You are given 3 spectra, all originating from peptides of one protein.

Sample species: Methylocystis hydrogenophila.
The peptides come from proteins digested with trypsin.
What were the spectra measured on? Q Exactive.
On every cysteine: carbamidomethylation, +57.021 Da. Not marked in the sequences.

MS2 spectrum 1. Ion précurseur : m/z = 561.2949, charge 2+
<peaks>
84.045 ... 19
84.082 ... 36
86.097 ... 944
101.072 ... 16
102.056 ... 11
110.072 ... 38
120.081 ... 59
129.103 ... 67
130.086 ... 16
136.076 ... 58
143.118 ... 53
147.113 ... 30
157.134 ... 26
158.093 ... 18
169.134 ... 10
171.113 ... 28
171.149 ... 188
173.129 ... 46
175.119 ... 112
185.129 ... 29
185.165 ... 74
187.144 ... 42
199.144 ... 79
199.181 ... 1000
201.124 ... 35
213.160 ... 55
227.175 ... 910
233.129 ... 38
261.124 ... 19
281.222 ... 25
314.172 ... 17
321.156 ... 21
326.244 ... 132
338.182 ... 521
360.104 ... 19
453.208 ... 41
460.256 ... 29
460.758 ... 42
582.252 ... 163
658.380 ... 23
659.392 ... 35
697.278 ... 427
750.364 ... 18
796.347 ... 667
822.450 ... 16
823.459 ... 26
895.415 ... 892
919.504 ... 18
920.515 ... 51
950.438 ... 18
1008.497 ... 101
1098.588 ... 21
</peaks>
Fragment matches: {"84.05": "imm. E-H2O", "86.10": "imm. L/I", "102.06": "imm. E", "136.08": "imm. Y", "158.09": "y1-NH3", "171.15": "VV-CO internal", "175.12": "y1", "185.17": "LV-CO internal", "199.14": "VV internal", "199.18": "a2", "213.16": "LV internal", "227.18": "b2", "314.17": "VVD internal", "321.16": "y2-NH3", "326.24": "b3", "338.18": "y2", "360.10": "DED internal", "453.21": "y3", "582.25": "y4", "697.28": "y5", "796.35": "y6", "895.42": "y7", "1008.50": "y8"}
Leading candidate: LLVVDEDYR [99%]

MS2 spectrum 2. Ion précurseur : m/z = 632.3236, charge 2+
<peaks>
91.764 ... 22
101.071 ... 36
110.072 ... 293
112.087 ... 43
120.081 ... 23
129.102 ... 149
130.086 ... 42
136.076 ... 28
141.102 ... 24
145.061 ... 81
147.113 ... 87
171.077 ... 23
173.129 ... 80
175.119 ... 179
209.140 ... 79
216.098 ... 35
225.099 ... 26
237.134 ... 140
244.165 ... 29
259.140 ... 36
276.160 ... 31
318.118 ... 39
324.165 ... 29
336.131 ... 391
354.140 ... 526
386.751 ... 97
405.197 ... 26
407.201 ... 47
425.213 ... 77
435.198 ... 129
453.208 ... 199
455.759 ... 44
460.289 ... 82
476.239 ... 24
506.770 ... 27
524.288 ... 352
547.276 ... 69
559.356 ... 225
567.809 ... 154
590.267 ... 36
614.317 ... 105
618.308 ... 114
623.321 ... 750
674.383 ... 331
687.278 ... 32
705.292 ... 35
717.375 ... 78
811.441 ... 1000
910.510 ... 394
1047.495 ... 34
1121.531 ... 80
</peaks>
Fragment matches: {"110.07": "imm. H", "112.09": "imm. R-NH3", "175.12": "y1", "209.14": "HV-CO internal", "225.10": "SH internal", "237.13": "HV internal", "259.14": "y2-NH3", "324.17": "SHV internal", "336.13": "b3-H2O", "354.14": "b3", "425.21": "a4", "435.20": "b4-H2O", "453.21": "b4", "455.76": "y8 2+", "460.29": "y4", "524.29": "y9 2+", "559.36": "y5", "567.81": "y10 2+", "590.27": "b5", "623.32": "parent-H2O 2+", "674.38": "y6", "687.28": "b6-H2O", "705.29": "b6", "811.44": "y7", "910.51": "y8"}
Leading candidate: ESHVHDVAITR [99%]

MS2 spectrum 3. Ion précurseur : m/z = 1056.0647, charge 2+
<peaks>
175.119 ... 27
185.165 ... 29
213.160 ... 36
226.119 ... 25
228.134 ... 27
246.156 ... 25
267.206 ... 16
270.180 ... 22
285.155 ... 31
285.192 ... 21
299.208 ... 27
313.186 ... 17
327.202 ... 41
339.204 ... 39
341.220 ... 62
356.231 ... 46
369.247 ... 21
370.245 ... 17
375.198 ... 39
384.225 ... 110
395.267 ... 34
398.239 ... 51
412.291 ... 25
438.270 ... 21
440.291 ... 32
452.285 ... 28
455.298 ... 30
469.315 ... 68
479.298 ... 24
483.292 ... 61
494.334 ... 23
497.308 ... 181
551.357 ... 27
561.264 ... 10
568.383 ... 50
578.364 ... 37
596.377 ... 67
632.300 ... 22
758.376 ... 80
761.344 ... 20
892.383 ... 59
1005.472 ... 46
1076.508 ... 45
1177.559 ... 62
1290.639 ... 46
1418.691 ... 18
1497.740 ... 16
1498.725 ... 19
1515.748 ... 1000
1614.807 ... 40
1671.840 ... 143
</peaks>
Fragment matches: {"175.12": "y1", "185.17": "a2", "213.16": "b2", "226.12": "PQ internal", "228.13": "VAG internal", "246.16": "y2", "285.16": "AGVG internal", "313.19": "GVGV internal", "327.20": "VAGV internal", "339.20": "PQL internal", "341.22": "b4", "375.20": "y3", "412.29": "a5", "438.27": "VPQL internal", "440.29": "b5", "469.32": "a6", "479.30": "b6-H2O", "497.31": "b6", "561.26": "y5", "568.38": "a7", "578.36": "b7-H2O", "596.38": "b7", "632.30": "y6", "758.38": "y14 2+", "761.34": "y7", "892.38": "y8", "1005.47": "y9", "1076.51": "y10", "1177.56": "y11", "1290.64": "y12", "1418.69": "y13", "1497.74": "y14-H2O", "1498.73": "y14-NH3", "1515.75": "y14", "1614.81": "y15", "1671.84": "y16"}
Leading candidate: IVAGVGVPQLTAIMEAADEAR [99%]

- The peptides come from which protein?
  Inosine-5'-monophosphate dehydrogenase (guaB, A0A3G8M4B4, Methylocystis rosea).

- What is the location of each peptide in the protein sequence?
  LLVVDEDYR (189-197), IVAGVGVPQLTAIMEAADEAR (315-335), ESHVHDVAITR (476-486).

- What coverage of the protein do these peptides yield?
  Coverage: 41 of 495 residues, 8%.